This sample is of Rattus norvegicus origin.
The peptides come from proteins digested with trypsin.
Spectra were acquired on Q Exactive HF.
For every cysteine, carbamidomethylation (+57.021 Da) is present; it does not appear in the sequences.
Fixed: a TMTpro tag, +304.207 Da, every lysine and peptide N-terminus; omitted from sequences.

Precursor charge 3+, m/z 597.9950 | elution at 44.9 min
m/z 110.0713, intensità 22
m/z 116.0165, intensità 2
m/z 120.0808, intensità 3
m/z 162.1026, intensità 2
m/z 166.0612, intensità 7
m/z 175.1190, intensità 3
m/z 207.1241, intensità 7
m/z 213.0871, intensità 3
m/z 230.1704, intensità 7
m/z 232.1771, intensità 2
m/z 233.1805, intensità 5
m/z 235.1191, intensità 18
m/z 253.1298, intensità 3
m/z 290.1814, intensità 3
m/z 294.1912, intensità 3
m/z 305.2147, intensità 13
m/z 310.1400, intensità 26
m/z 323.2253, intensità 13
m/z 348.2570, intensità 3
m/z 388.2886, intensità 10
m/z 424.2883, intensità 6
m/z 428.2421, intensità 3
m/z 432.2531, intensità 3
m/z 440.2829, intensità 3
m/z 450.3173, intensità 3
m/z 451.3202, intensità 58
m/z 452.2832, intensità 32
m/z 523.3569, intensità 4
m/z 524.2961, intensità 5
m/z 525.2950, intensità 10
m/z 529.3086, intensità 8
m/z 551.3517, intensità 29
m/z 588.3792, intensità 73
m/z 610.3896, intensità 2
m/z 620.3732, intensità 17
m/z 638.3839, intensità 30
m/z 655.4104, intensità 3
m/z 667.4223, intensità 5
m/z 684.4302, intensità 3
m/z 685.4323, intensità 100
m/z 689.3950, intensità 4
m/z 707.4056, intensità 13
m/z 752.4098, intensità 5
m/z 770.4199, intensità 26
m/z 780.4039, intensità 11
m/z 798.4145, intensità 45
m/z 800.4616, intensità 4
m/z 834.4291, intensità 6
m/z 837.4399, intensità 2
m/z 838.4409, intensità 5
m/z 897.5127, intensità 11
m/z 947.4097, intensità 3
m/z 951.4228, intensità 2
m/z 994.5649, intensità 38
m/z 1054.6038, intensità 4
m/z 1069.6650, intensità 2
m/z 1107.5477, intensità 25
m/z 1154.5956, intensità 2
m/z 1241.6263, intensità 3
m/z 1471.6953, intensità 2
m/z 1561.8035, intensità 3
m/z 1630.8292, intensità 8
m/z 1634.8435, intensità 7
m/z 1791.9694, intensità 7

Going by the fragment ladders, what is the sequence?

The 3+ precursor ion, m/z 597.9950, has neutral mass 1790.963 Da.

y ions, from the C-terminus, starting at water plus a proton (19.018):
y1 451.3202: +432.3024 = K(+304.21)
y2 588.3792: +137.0590 = H
y3 685.4323: +97.0531 = P
y4 800.4616: +115.0293 = D
y5 897.5127: +97.0511 = P
y6 994.5649: +97.0522 = P
y7 1154.5956: +160.0307 = C(+57.02)
y8 1241.6263: +87.0307 = S
From the last y ion up to MH+: 550.34 = a gap (could be F + V, after taking off the terminal +304.21, in either order)

From a start of one proton (1.007), the b ions read from the N-terminal end:
b1 452.2832: +451.2759 = F with the terminal +304.21
b2 551.3517: +99.0685 = V
b3 638.3839: +87.0322 = S
b4 798.4145: +160.0306 = C(+57.02)
b(n) 1107.5477: +309.1332 = a gap (residues unknown)
From the end of the b ladder to the whole peptide (MH+, less water): 666.41 = a gap (residues unknown)

Match = FVSCPPDPHK, mass (calc.) = 1790.963 Da.

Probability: 0.99
Ions assigned:
ion	m/z
H immonium	110.0713
F immonium	120.0808
internal PH-CO	207.1241
internal PD	213.0871
internal PH	235.1191
whole tag	305.2147
internal PPD	310.1400
a1	424.2883
y1	451.3202
b1	452.2832
a2	523.3569
b2	551.3517
y2	588.3792
a3	610.3896
b3-H2O	620.3732
b3	638.3839
y3-H2O	667.4223
y3	685.4323
a4	770.4199
b4-H2O	780.4039
b4	798.4145
y4	800.4616
y5	897.5127
y6	994.5649
b7	1107.5477
y7	1154.5956
y8	1241.6263
p	1791.9694